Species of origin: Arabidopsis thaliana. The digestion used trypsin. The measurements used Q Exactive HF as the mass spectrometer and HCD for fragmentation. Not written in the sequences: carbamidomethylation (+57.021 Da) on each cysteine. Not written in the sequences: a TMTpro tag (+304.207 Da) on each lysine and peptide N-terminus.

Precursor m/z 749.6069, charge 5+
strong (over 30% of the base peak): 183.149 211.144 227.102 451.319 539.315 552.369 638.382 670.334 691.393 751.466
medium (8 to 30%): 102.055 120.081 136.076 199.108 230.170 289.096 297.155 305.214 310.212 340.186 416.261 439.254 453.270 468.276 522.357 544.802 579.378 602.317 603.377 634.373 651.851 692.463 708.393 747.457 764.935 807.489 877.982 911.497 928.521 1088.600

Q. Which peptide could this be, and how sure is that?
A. {"YAVICQENGLVPIVEPEILVDGSHDIQK": 0.99}

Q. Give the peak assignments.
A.
451.319  y_1
638.382  b_3
751.466  b_4
183.149  int. PI-CO
211.144  int. PI
227.102  int. EP
539.315  b_2
579.378  y_2
340.186  int. PEI
439.254  int. PIVE
877.982  y_13++
310.212  int. LVP
708.393  y_10++
651.851  y_9++
807.489  y_4
199.108  int. EP-CO
692.463  y_3
544.802  y_7++
468.276  b_1
911.497  b_5
136.076  immonium Y
602.317  y_8++
289.096  int. CQ
305.214  whole tag
102.055  immonium E
764.935  y_11++
453.270  int. PEIL
1088.600  y_7

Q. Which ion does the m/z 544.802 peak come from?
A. m/z 544.802 is labelled y_7++, which refers to the last 7 residues (GSHDIQK), charge 2+.